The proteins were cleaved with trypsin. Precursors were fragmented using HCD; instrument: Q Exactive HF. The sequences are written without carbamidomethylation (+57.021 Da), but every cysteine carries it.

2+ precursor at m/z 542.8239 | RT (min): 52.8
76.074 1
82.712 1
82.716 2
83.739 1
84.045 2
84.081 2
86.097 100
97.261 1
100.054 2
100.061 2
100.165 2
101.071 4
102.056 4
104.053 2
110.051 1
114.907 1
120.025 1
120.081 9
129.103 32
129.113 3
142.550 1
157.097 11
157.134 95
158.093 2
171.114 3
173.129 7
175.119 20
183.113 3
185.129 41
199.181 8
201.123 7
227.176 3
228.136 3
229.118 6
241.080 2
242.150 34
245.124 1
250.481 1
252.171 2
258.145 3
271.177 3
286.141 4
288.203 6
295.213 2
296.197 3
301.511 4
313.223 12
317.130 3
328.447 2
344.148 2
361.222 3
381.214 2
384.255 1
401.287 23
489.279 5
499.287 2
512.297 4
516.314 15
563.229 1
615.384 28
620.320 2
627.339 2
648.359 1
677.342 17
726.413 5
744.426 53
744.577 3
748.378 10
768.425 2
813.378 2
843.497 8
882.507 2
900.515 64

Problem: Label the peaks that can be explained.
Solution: {"86.097": "imm. L/I", "157.134": "a2", "900.515": "y8", "744.426": "y6", "185.129": "b2", "242.150": "b3", "129.103": "GV-CO internal", "615.384": "y5", "401.287": "y3", "175.119": "y1", "516.314": "y4", "157.097": "GV internal", "843.497": "y7", "201.123": "VE-CO internal", "229.118": "VE internal", "288.203": "y2", "726.413": "y6-H2O", "286.141": "GVE internal", "102.056": "imm. E", "271.177": "y2-NH3", "171.114": "LG internal", "129.113": "imm. R", "158.093": "y1-NH3", "344.148": "EVD internal", "84.045": "imm. E-H2O", "882.507": "y8-H2O", "499.287": "y4-NH3"}

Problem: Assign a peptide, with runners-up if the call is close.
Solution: ALGVEVDLLR 0.99
Probably mixed in: ILGEAGLNIAGMQVSR, 3+, precursor 543.63. Ions: b2 227.176, y3 361.222, y4 489.279, y5 620.320, y6 677.342, y7 748.378, b8 768.425